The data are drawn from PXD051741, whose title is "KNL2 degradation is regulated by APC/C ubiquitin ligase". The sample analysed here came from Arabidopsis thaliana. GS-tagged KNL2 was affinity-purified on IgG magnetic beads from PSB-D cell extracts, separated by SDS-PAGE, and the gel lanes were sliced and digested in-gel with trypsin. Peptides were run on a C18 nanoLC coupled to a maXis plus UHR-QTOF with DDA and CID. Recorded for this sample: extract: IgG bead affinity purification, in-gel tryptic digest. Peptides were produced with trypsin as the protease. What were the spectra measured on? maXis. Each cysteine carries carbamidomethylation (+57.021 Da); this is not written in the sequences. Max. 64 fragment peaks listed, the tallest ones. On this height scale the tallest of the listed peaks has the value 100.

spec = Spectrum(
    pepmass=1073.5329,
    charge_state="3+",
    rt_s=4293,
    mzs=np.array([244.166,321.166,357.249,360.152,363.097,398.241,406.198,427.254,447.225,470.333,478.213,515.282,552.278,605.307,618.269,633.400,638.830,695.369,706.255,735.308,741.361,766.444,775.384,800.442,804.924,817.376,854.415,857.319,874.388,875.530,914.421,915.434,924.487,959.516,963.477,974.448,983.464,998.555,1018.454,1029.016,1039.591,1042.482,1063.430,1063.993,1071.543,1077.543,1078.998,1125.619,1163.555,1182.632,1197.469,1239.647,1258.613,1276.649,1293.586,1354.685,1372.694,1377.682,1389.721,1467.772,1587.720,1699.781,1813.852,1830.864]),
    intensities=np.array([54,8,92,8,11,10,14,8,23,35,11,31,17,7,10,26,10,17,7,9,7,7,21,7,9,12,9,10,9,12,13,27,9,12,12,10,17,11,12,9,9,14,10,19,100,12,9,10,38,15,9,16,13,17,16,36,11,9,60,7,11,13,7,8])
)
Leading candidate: TLSYSPTENAVLICSDLDGGSYELYIIPK, very high, 99%
Modifications: only the fixed ones
Calculated mass: 3217.5741 Da
Mass error: +0.9 ppm
Intensity explained: 47%
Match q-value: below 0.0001
Marked peaks:
y3: 357.25
b13: 1389.72
y2: 244.17
b11: 1163.56
y12: 1354.69
y4: 470.33
y16++: 915.43
y5: 633.40
b4-H2O: 447.23
b12: 1276.65
y11: 1239.65
y10: 1182.63
int(YEL): 406.20
y7: 875.53
int(CSD): 363.10
b13-NH3: 1372.69
y9: 1125.62
int(NAVL): 398.24
y25++: 1377.68
y13: 1467.77